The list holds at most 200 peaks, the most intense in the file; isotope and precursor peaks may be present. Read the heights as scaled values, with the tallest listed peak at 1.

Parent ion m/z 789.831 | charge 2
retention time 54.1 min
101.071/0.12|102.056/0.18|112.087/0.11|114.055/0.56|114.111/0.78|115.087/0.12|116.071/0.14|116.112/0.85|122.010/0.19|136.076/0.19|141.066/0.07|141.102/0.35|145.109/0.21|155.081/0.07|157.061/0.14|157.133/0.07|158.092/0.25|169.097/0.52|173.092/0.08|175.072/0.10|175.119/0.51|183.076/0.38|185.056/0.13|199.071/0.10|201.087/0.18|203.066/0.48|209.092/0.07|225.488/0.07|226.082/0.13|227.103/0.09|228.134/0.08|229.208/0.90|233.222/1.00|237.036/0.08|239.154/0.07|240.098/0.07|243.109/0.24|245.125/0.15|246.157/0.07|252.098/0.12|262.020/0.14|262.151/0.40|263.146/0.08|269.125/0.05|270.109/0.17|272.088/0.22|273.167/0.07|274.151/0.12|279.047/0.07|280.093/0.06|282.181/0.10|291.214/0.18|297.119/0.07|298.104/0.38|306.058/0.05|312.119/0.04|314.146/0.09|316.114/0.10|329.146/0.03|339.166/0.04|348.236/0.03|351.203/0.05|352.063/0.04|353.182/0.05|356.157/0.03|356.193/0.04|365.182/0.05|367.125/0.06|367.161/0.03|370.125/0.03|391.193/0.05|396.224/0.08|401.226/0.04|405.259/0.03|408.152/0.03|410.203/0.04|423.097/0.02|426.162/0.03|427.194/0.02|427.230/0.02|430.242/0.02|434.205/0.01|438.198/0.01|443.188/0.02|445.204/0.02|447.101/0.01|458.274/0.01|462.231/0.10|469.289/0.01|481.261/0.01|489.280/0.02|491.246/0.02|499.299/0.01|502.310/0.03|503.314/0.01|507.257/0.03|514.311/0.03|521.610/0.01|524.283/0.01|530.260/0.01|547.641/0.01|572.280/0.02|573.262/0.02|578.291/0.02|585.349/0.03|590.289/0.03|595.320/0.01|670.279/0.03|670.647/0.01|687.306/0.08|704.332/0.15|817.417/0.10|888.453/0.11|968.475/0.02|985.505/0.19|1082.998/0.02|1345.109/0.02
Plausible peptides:
#1 (+42.01)-ASDC(+45.99)EPALNQAESR, almost certain
PTMs: acetylation on the N-terminus and methylthio (MMTS) blocking on C4; Formula: C61H99N19O26S2; Explained intensity: 40%; Bonds covered: 11 of 13; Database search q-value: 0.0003; Source protein: Neurochondrin (Ncdn, Q9Z0E0); Organism: Mus musculus; Residues the ladder does not order: A1-S2, C4-E5
Peak identities:
116.112 tag reporter
114.111 tag reporter
175.119 y1
262.151 y2
183.076 b2-H2O
298.104 b3-H2O
158.092 y1-NH3
985.505 y9
201.087 b2
102.056 E immonium
245.125 y2-NH3
704.332 y6
101.071 Q immonium
112.087 R-NH3 immonium
888.453 y8
282.181 internal PAL
316.114 b3
817.417 y7
462.231 y4
314.146 internal NQA
396.224 internal PALN
687.306 y6-NH3
173.092 a2
391.193 y3
356.193 internal LNQ
352.063 internal SDC(+45.99)
329.146 internal QAE
590.289 y5
427.230 internal ALNQ
572.280 y5-H2O
968.475 y9-NH3
573.262 y5-NH3
445.204 y4-NH3
443.188 internal NQAE
595.320 internal PALNQA
447.101 b4-H2O
524.283 internal PALNQ

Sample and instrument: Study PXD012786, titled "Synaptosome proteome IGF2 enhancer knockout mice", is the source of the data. Sample origin: Mus musculus. Conditions of this sample: strain: 129S1 background; material: striatal synaptosomes; itraq channels: wild type and Igf2 enhancer knockout striatum pools. The sample was digested using trypsin. Data acquired on Q Exactive.